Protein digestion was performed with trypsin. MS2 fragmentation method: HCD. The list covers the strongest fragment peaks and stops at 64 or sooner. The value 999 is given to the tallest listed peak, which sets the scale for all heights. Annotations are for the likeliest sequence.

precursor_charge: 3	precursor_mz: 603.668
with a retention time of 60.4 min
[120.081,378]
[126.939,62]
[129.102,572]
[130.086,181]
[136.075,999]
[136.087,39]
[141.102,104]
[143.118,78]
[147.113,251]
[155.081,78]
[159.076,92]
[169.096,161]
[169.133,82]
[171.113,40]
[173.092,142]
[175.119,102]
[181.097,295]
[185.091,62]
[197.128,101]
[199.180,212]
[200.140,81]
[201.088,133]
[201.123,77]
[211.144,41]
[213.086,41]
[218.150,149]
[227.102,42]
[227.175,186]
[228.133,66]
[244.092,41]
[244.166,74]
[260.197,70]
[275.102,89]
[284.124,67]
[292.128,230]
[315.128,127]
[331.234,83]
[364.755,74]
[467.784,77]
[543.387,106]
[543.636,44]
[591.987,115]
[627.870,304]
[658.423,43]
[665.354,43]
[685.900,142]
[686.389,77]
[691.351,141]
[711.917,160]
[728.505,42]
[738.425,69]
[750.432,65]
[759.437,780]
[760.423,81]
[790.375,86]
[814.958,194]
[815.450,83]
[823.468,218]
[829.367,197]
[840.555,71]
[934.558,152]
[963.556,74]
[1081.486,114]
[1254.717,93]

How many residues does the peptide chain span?
The peptide is 15 residues long.

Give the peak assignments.
147.11,y1 +K
218.15,y2 +A
331.23,y3 +L
543.39,y5 +LV
728.51,y7 +GK
364.76,y7++
685.90,y12++
759.44,y13++ +F
823.47,y14++ +Q
292.13,b2 +YQ
1081.49,b8
129.10,y1-H2O
130.09,y1-NH3
200.14,y2-H2O
201.12,y2-NH3
750.43,y13-H2O++
814.96,y14-NH3++
275.10,b2-NH3
691.35,b5-NH3
120.08,immonium F
136.08,immonium Y

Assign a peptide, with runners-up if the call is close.
YQFLREEDGKLVLAK
Est. probability: 99%